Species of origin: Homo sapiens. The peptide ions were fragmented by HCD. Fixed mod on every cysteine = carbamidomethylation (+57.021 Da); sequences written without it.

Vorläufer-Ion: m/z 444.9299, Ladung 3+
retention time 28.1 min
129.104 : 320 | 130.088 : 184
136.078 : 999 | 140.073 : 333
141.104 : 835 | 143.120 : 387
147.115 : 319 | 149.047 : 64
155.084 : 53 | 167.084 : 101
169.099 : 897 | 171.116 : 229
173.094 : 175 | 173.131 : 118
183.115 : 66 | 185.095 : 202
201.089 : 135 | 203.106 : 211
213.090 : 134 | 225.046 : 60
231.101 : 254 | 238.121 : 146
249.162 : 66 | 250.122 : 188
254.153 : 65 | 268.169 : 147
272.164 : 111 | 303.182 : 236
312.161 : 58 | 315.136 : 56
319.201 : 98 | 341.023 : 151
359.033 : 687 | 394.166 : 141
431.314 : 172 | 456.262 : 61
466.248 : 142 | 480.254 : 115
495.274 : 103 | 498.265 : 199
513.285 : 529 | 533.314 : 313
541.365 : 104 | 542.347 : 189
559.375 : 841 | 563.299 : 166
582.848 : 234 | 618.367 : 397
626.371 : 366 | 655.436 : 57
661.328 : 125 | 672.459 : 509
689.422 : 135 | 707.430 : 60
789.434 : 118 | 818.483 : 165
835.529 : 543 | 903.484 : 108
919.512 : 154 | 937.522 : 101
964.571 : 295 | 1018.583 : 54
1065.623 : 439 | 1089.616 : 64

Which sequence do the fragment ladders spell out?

Precursor m/z = 444.9299, charge = 3+, neutral mass = 1331.768 Da.

y ions: C-terminus first, starting mass water plus a proton (19.018):
y1 147.115: +128.097 = K
y3 431.314: +284.199 = possibly K + R (order not shown)
y4 559.375: +128.061 = Q
y5 672.459: +113.084 = L/I
y6 835.529: +163.070 = Y
y7 964.571: +129.042 = E
y8 1065.623: +101.052 = T
Remainder from the last y ion to MH+: 267.15 = an unresolved gap

Series: b; read from: N-terminus; start: a proton (1.007):
b2 169.099: +168.092 = possibly A + P (order not shown)
b3 268.169: +99.070 = V
b5 498.265: +230.096 = possibly E + T, or M + V (order not shown)
b6 661.328: +163.063 = Y

Partial sequence: [gap 168.092]VTEYLQ[gap 284.199]K. Read L as L or I.

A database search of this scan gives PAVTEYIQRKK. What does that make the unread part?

The gap of 168.092 is PA, calculated 168.090.
The gap of 284.199 is RK, calculated 284.196.
Calculated mass 1331.756 Da; observed 1331.768 Da.

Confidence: 99%
Fragment assignments:
  147.115 y1
  431.314 y3
  559.375 y4
  672.459 y5
  835.529 y6
  964.571 y7
  1065.623 y8
  533.314 y8^2+
  582.848 y9^2+
  618.367 y10^2+
  169.099 b2
  268.169 b3
  498.265 b5
  661.328 b6
  129.104 y1-H2O
  130.088 y1-NH3
  541.365 y4-H2O
  542.347 y4-NH3
  655.436 y5-NH3
  480.254 b5-H2O
  141.104 a2
  143.120 int(AV-CO)
  171.116 int(AV)
  203.106 int(TE-CO)
  213.090 int(TE-H2O)
  231.101 int(TE)
  254.153 int(AVT-H2O)
  272.164 int(AVT)
  394.166 int(TEY)
  136.078 Y immonium